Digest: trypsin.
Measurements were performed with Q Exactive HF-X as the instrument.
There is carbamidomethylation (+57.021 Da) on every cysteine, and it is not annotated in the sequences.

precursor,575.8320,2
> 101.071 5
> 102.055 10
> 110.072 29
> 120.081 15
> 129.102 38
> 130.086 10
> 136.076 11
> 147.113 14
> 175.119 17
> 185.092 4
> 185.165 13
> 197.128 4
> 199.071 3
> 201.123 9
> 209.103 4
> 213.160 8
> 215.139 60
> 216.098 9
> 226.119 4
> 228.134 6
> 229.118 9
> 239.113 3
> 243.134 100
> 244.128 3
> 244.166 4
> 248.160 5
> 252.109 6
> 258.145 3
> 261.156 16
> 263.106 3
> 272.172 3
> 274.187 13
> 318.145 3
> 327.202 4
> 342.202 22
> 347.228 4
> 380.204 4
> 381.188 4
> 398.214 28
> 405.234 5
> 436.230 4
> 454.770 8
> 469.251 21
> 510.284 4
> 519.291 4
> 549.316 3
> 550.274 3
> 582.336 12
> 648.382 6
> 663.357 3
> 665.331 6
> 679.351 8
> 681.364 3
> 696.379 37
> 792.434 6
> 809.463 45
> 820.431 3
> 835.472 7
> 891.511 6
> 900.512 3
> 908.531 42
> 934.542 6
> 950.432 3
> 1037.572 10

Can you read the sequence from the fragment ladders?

Precursor: m/z 575.8320; charge: 2+; neutral mass: 1149.649 Da.

With water plus a proton (19.018) as the starting point, the y ladder from the C-terminus reads:
y1 147.113: +128.095 = K
y2 261.156: +114.043 = N
y3 398.214: +137.058 = H
y4 469.251: +71.037 = A
y5 582.336: +113.085 = L/I
y6 696.379: +114.043 = N
y7 809.463: +113.084 = L/I
y8 908.531: +99.068 = V
y9 1037.572: +129.041 = E
Delta (MH+ - last y): 113.08 = L/I

Reading the b ions from the N-terminus, with a proton (1.007) as the start:
b2 243.134: +242.127 = a gap consistent with E + L/I, or K + N
b3 342.202: +99.068 = V

Match: LEVLNLAHNK, calculated mass 1149.651 Da. The steps do not tell L from I, so the letters chosen there are not shown by the ladders.

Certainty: 0.99
Peaks accounted for:
m/z 147.113: y1
m/z 261.156: y2
m/z 398.214: y3
m/z 469.251: y4
m/z 582.336: y5
m/z 696.379: y6
m/z 809.463: y7
m/z 405.234: y7++
m/z 908.531: y8
m/z 454.770: y8++
m/z 1037.572: y9
m/z 519.291: y9++
m/z 243.134: b2
m/z 342.202: b3
m/z 129.102: y1-H2O
m/z 130.086: y1-NH3
m/z 244.128: y2-NH3
m/z 380.204: y3-H2O
m/z 381.188: y3-NH3
m/z 679.351: y6-NH3
m/z 792.434: y7-NH3
m/z 891.511: y8-NH3
m/z 510.284: y9-H2O++
m/z 215.139: a2
m/z 185.165: int(VL-CO)
m/z 201.123: int(EV-CO)
m/z 209.103: int(AH)
m/z 213.160: int(VL)
m/z 228.134: int(LN)
m/z 229.118: int(EV)
m/z 252.109: int(HN)
m/z 327.202: int(VLN)
m/z 436.230: int(NLAH)
m/z 102.055: imm(E)
m/z 110.072: imm(H)